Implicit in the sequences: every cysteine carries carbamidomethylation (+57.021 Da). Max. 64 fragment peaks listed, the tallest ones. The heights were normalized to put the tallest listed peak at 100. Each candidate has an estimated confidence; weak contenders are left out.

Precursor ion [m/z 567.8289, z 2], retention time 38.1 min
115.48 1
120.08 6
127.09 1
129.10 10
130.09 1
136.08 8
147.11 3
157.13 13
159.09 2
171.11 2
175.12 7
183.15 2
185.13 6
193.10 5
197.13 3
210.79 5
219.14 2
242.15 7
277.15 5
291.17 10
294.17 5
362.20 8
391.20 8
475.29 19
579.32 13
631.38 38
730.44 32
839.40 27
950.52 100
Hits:
#1 ALGYVGVLASGK	0.99
Modifications: none; Elemental formula: C52H87N13O15; Share of listed intensity explained: 73%; Cleavages seen: 8 of 11; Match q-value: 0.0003; Organism: Chlamydomonas reinhardtii
Labelled peaks: 129.10 is y1-H2O, 130.09 is y1-NH3, 136.08 is imm. Y, 147.11 is y1, 157.13 is a2, 171.11 is int. LG, 185.13 is b2, 242.15 is b3, 291.17 is y3, 362.20 is y4, 475.29 is y5, 631.38 is y7, 730.44 is y8, 950.52 is y10

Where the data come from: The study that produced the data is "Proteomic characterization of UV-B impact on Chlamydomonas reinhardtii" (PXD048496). Sample: Chlamydomonas reinhardtii. Conditions of this sample: material: cells, membrane-enriched pellet; treatment: control (UV-B blocked); time: 16 h; medium: High Salt Medium. Digestion: trypsin. MS/MS acquired on Q Exactive HF.